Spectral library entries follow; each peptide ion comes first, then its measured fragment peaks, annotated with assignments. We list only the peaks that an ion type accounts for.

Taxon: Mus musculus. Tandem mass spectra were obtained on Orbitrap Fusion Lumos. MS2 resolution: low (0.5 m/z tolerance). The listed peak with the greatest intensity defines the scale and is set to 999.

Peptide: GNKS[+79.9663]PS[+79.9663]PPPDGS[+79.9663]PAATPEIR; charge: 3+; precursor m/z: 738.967
175.11	319	y1
283.13	296	b3-NH3
369.16	301	b4-H3PO4
514.25	690	y4
596.73	268	y12-H3PO4++
615.33	826	y5
616.19	409	y5 iso1
633.29	567	b6-H3PO4
646.18	308	y12++
686.33	999	y6
687.29	422	y6 iso1
694.41	530	y13++
706.24	239	precursor-H3PO4+++
730.25	306	b7-H3PO4
757.37	693	y7
758.47	309	y7 iso1
854.37	617	y8
Match confidence: high

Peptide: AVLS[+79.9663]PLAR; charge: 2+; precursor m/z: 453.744
143.09	999	a2
171.06	466	b2
175.05	388	y1
245.96	234	y2
284.09	190	b3
319.79	338	y6-H3PO4++
359.23	266	y3
456.20	803	y4
525.28	517	y5-H3PO4
638.28	952	y6-H3PO4
639.21	464	y6-H3PO4 iso1
Match confidence: high